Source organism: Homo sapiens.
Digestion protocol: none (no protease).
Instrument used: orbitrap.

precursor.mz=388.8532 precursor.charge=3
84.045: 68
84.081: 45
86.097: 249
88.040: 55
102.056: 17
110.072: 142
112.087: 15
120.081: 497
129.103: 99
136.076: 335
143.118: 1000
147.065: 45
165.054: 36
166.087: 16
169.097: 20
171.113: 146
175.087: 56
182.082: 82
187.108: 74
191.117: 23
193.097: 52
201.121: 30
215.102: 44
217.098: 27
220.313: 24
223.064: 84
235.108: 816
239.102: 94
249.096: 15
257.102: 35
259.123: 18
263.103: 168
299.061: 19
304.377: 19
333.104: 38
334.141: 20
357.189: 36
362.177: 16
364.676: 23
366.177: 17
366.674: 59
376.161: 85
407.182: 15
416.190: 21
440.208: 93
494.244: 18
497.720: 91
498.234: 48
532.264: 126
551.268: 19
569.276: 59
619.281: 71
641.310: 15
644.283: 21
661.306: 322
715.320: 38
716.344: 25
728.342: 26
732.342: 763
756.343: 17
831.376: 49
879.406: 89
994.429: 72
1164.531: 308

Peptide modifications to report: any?
No modifications to list.

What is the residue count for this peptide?
The peptide has 10 residues.

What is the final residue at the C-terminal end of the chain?
Tyrosine (Y).

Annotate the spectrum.
- y1 +Y, 182.082
- y2 +G, 239.102
- y3 +H, 376.161
- y4 +R, 532.264
- y5 +E, 661.306
- y6 +A, 732.342
- y6²⁺, 366.674
- y7 +F, 879.406
- y7²⁺, 440.208
- y8 +D, 994.429
- y8²⁺, 497.720
- b2 +AV, 171.113
- y5-NH3, 644.283
- y6-NH3, 715.320
- a2, 143.118
- int(VD-CO), 187.108
- int(VD), 215.102
- int(DF-CO), 235.108
- int(DF), 263.103
- int(DFA), 334.141
- int(AER), 357.189
- int(AERH), 494.244
- Imm-E-H2O, 84.045
- Imm-D, 88.040
- Imm-E, 102.056
- Imm-H, 110.072
- Imm-R-NH3, 112.087
- Imm-F, 120.081
- Imm-Y, 136.076

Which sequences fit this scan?
AVDFAERHGY (confidence 99%)

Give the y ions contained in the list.
y1, y2, y3, y4, y5, y6, y7 and y8.

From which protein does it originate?
Large ribosomal subunit protein uL2 (RPL8, P62917), residues 31 to 40.